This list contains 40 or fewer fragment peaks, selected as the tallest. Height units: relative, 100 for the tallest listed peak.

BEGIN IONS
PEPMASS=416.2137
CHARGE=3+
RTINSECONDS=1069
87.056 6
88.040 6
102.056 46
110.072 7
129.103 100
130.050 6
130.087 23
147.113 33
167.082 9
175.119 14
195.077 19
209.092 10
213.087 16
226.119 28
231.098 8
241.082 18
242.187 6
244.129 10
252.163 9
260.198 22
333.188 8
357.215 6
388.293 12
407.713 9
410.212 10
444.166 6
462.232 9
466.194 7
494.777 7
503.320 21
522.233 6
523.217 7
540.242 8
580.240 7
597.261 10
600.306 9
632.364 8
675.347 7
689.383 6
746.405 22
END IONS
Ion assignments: 147.113 [y1+ +K]; 260.198 [y2+ +L]; 388.293 [y3+ +K]; 503.320 [y4+ +D]; 252.163 [y4++]; 632.364 [y5+ +E]; 689.383 [y6+ +G]; 746.405 [y7+ +G]; 494.777 [y9++ +NK]; 129.103 [y1-H2O+]; 130.087 [y1-NH3+]; 242.187 [y2-H2O+]; 241.082 [b2-H2O+]; 540.242 [b5-H2O+]; 597.261 [b6-H2O+]; 102.056 [a1+]; 231.098 [a2+]; 410.212 [p-H2O+++]; 244.129 [int(DK)]; 357.215 [int(DKL)]; 87.056 [imm. N]; 88.040 [imm. D]
Hits: {"EENKGGEDKLK": "very strong, 99%"}
PTMs: none; Formula: C51H87N15O21; Backbone bonds with an ion: 8 of 10; Organism: Mus musculus; Precursor neutral mass: 1245.619 Da

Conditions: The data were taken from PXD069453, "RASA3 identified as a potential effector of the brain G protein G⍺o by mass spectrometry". The sample is from Mus musculus. Recorded for this sample: material: whole brain lysate immunoprecipitate; treatment: anti-Gαo IP, GTPγS; dose: 100 µM nucleotide; extract: gel plug in-gel tryptic digest. Cleaved with trypsin. Instrument: Q Exactive Plus, HCD.